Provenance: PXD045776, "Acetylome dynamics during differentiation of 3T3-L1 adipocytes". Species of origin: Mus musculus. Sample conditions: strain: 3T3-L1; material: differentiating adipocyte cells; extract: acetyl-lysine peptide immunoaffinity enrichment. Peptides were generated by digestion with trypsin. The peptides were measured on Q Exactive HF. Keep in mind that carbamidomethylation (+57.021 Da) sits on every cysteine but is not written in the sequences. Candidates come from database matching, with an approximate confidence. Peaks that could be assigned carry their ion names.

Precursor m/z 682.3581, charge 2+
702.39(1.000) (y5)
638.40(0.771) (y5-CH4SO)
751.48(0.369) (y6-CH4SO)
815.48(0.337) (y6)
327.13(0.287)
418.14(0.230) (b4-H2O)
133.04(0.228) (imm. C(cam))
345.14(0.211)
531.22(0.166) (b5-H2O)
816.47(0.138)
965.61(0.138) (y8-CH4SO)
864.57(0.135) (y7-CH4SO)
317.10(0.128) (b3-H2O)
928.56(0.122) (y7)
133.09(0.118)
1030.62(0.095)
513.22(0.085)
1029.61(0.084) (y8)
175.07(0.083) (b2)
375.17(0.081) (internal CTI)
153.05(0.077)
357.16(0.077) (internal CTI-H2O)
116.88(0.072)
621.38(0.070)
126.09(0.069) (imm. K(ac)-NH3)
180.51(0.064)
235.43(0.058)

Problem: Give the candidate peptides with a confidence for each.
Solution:
#1 SSCTIIPLM(+15.99)K(+42.01)R, 0.99

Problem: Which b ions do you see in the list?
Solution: b2.

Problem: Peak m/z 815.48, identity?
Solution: The peak at m/z 815.48 is the ion y6, which here means the last 6 residues (IPLMKR), charge 1+.